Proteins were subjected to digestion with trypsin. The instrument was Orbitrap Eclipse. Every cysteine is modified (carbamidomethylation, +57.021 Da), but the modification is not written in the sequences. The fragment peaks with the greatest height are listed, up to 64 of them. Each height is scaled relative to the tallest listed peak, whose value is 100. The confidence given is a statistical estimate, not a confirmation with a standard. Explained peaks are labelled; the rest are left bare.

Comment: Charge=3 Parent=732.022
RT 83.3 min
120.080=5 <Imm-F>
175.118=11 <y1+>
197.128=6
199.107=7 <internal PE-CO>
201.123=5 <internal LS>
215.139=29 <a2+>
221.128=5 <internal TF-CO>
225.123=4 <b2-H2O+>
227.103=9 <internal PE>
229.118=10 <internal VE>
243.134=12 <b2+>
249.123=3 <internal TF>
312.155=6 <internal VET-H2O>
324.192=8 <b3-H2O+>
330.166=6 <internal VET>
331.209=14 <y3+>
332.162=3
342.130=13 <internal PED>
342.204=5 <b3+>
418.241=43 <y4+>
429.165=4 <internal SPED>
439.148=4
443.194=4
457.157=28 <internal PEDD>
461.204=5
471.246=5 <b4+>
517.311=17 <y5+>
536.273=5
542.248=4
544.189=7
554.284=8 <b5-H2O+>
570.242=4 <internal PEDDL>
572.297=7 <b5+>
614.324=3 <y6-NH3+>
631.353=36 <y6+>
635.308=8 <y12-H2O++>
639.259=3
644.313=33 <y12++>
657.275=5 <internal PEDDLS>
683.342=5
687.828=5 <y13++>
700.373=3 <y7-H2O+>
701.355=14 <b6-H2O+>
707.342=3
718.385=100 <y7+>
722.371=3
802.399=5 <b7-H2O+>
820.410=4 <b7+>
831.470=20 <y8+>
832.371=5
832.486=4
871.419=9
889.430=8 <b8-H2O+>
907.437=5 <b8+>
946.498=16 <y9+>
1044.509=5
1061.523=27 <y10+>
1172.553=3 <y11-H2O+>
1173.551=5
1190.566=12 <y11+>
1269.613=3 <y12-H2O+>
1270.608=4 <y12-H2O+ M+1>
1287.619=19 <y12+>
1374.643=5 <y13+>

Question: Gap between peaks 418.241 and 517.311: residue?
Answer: Gap: 99.070 | Match: valine (V) | Residue mass: 99.068

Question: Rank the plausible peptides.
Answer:
#1 EIVETFTSPEDDLSNVSGVR	99%

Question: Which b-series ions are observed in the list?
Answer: b2, b3, b4, b5, b7 and b8.

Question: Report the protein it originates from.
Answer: Protein FATTY ACID EXPORT 3, chloroplastic (KIW84_033921, A0A9D4XY60, Pisum sativum), residues 169 to 188 (shared; other genes: 1).

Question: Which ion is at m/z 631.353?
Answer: Peak at m/z 631.353, assigned y6+: the last 6 residues (NVSGVR), charge 1+.

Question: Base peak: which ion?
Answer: The ion at m/z 718.385 is y7+, corresponding to the last 7 residues (SNVSGVR), charge 1+.